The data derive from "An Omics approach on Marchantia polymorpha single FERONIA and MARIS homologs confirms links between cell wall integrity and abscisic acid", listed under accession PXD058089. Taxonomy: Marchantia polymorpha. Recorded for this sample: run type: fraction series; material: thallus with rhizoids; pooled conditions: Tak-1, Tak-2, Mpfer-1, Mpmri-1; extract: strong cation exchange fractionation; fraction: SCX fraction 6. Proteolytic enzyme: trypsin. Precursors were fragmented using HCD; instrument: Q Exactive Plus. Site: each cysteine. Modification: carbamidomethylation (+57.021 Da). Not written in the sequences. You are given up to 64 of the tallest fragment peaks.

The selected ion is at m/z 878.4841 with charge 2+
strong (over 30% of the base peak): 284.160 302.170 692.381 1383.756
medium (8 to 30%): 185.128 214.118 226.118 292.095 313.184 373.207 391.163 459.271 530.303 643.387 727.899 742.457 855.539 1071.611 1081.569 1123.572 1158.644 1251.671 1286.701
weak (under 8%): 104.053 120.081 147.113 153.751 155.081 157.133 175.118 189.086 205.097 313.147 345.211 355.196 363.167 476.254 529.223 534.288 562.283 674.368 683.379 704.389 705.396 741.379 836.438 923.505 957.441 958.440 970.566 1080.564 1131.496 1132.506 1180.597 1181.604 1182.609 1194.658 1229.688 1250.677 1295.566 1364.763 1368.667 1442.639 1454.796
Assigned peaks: y1 (175.118), y5 (459.271), y6 (530.303), y7 (643.387), y8 (742.457), y9 (855.539), y10 (970.566), y11 (1071.611), y12 (1158.644), y13 (1229.688), y14 (1286.701), y15 (1383.756), y15(2+) (692.381), y16 (1454.796), y16(2+) (727.899), b2 (189.086), b3 (302.170), b4 (373.207), y15-18(2+) (683.379), b3-18 (284.160), b4-18 (355.196), a4 (345.211), int PG (155.081), int IA-28 (157.133), int IA (185.128), int APG (226.118), int PGAS (313.147), int LAGA (313.184), int PGASTD (529.223)
Best candidate: STIAPGASTDLVLAGAGVR (very high)
Mods: none | Elemental formula: C75H130N22O26 | Theoretical neutral mass: 1754.9527 Da | Precursor error: +0.6 ppm | Matched intensity: 71% | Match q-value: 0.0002
Further peaks fit a co-eluting peptide: SGM[Oxidation]VLGLGTGSTAAFAVAK (2+, m/z 877.46): y1 (147.113), b3 (292.095), b4 (391.163), y12 (1080.564), y14 (1250.677)